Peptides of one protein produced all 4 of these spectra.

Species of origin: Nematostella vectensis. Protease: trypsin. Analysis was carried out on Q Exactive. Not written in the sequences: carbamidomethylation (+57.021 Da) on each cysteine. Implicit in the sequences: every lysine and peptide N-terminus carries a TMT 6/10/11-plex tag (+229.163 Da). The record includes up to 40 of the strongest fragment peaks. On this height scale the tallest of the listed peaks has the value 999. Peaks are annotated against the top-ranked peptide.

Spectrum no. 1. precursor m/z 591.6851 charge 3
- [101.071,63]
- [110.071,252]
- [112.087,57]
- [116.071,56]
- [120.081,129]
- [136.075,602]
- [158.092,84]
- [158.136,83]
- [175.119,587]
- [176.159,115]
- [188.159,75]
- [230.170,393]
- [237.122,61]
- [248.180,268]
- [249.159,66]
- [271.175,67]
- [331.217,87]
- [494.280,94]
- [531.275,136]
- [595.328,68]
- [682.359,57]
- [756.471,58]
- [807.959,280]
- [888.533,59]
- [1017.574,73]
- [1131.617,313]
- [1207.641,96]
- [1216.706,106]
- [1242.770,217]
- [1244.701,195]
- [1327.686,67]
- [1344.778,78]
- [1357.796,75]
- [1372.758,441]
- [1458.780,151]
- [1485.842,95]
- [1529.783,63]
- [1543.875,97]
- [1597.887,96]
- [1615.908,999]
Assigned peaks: 175.119 is y1 +R, 756.471 is y6, 1242.770 is y8 +KE, 1357.796 is y9 +D, 531.275 is b2 +WD, 888.533 is b3 +K, 1017.574 is b4 +E, 1131.617 is b5 +N, 1244.701 is b6 +I, 1372.758 is b7 +Q, 1485.842 is b8 +I, 158.092 is y1-NH3, 271.175 is y2-NH3, 1216.706 is a6, 101.071 is Q immonium, 112.087 is R-NH3 immonium, 230.170 is intact tag
Peptide call: WDKENIQILR
P(correct): 99%

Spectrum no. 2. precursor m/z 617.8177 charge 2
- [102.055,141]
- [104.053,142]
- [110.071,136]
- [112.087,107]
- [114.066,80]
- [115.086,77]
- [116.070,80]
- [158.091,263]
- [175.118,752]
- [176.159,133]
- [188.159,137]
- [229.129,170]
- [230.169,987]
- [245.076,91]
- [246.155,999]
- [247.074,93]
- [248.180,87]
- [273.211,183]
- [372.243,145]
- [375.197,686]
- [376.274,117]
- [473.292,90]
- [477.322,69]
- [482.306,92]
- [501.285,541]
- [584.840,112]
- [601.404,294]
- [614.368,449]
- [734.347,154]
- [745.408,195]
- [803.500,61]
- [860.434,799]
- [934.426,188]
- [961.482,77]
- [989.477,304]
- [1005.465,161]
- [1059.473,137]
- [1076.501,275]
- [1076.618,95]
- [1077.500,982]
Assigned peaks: 175.118 is y1 +R, 246.155 is y2 +A, 375.197 is y3 +E, 734.347 is y6 +IMD, 934.426 is y8 +AE, 372.243 is b2 +AA, 501.285 is b3 +E, 614.368 is b4 +I, 745.408 is b5 +M, 860.434 is b6 +D, 989.477 is b7 +E, 158.091 is y1-NH3, 229.129 is y2-NH3, 273.211 is a1, 473.292 is a3, 961.482 is a7, 245.076 is internal DE, 247.074 is internal MD, 102.055 is E immonium, 104.053 is M immonium, 112.087 is R-NH3 immonium, 230.169 is intact tag
Peptide call: AAEIMDEAR
P(correct): 99%

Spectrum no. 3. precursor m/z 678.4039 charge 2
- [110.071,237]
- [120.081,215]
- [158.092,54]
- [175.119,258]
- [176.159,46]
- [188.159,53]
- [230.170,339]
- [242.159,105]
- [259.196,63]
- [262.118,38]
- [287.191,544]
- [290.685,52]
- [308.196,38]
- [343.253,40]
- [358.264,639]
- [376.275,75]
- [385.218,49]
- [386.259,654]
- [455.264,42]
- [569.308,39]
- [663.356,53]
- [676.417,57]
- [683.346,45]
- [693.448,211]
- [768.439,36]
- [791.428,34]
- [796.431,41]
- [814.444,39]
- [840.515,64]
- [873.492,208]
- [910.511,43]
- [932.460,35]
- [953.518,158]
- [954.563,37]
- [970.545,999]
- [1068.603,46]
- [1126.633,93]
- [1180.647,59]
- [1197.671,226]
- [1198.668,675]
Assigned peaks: 175.119 is y1 +R, 663.356 is y5, 873.492 is y7 +PL, 970.545 is y8 +P, 287.191 is b1 +G, 386.259 is b2 +V, 693.448 is b5 +PPL, 840.515 is b6 +F, 954.563 is b7 +N, 1068.603 is b8 +N, 158.092 is y1-NH3, 385.218 is y3-NH3, 953.518 is y8-NH3, 259.196 is a1, 358.264 is a2, 262.118 is internal FN, 308.196 is internal PPL, 455.264 is internal PPLF, 569.308 is internal PPLFN, 683.346 is internal PPLFNN, 120.081 is F immonium, 230.170 is intact tag
Peptide call: GVPPLFNNLR
P(correct): 99%

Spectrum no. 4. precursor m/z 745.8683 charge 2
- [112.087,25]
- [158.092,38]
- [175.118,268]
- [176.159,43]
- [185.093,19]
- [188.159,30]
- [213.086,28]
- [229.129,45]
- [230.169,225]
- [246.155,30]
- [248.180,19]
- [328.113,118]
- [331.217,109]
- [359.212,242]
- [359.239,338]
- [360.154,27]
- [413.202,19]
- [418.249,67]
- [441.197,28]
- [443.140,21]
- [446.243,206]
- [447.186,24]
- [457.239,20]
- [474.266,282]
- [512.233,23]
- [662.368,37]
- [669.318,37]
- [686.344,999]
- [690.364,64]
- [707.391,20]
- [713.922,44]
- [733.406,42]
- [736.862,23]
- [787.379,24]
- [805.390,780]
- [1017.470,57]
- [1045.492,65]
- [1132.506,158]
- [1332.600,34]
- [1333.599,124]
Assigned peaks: 175.118 is y1 +R, 246.155 is y2 +A, 359.239 is y3 +L, 474.266 is y4 +D, 686.344 is y6 +PD, 1045.492 is y9 +PFD, 359.212 is b1 +E, 446.243 is b2 +S, 690.364 is b4 +PF, 805.390 is b5 +D, 1017.470 is b7 +PD, 1132.506 is b8 +D, 158.092 is y1-NH3, 229.129 is y2-NH3, 457.239 is y4-NH3, 669.318 is y6-NH3, 787.379 is b5-H2O, 331.217 is a1, 418.249 is a2, 662.368 is a4, 736.862 is parent-H2O++, 185.093 is internal SP, 213.086 is internal DP, 328.113 is internal DPD, 360.154 is internal PFD, 441.197 is internal PDDL, 443.140 is internal DPDD, 447.186 is internal SPFD, 512.233 is internal PDDLA, 112.087 is R-NH3 immonium, 230.169 is intact tag
Peptide call: ESPFDPDDLAR
P(correct): 99%

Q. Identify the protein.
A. N-alpha-acetyltransferase 15, NatA auxiliary subunit (NEMVEDRAFT_v1g107042, A7S752).

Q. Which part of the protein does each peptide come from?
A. WDKENIQILR (110-119), GVPPLFNNLR (322-331), AAEIMDEAR (425-433), ESPFDPDDLAR (627-637).

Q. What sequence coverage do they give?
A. 5% coverage, from 40 of 825 residues.